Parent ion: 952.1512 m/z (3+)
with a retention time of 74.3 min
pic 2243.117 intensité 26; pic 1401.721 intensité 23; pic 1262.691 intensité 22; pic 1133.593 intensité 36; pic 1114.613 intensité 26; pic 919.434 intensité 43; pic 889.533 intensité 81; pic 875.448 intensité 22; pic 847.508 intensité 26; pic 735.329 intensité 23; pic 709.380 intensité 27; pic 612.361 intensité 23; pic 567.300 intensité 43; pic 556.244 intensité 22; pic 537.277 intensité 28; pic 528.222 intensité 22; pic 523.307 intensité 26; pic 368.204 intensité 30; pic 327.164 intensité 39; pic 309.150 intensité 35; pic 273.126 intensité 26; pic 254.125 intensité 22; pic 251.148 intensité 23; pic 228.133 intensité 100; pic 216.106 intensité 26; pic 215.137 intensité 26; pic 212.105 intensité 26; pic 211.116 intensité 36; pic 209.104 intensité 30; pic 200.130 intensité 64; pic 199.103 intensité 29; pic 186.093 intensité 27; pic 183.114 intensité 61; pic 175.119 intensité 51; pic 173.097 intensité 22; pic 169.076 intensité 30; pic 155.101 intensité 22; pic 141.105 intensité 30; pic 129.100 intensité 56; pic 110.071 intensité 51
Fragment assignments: 175.119: y1 +R; 1133.593: y9; 567.300: y9++; 228.133: b2 +NL; 1401.721: y11-NH3; 110.071: imm(H)
What it could be: {"NLGQSLGSLHAATADREEDFNILLNR": 0.60}
Neutral mass: 2853.432 Da

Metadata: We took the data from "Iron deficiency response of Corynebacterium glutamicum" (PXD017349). Sampled organism(s): Corynebacterium glutamicum ATCC 13032. Recorded for this sample: strain: ATCC 13032; genotype: wild type; material: cells; medium: glucose minimal medium; time: late exponential phase; treatment: regular iron; dose: 36 µM iron. Peptides were produced with trypsin as the protease. The instrument used was TripleTOF 6600.